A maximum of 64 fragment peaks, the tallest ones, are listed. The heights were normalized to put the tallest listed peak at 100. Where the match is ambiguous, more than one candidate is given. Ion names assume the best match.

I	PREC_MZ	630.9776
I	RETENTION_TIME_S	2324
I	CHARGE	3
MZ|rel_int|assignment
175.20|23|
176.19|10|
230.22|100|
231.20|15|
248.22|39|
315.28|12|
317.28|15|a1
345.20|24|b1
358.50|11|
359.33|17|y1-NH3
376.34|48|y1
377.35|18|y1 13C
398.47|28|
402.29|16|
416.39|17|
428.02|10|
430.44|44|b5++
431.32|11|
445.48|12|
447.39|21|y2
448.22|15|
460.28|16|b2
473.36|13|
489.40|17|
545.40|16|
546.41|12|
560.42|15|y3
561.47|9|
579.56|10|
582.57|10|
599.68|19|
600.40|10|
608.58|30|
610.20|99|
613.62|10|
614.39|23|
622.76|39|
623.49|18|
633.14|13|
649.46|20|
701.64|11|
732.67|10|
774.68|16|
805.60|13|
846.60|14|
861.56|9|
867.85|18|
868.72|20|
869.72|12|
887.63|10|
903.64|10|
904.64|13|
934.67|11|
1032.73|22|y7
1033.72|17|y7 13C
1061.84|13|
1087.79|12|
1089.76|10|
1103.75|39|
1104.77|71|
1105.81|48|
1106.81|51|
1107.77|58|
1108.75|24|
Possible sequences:
#1 [+229.1629]-DDM[+15.9949]HDVEDELAK[+229.1629] [probable]
PTMs: a TMT 6/10/11-plex tag on the N-terminus, oxidation on M3 and a TMT 6/10/11-plex tag on K12
Residues the ladder does not order: M3-D5, V6-E9

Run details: In terms of species, the sample is from Homo sapiens. Protease for the digest: trypsin. How were the spectra acquired? On Orbitrap Fusion, using HCD. Low-resolution MS/MS; allow 0.5 m/z on fragment masses.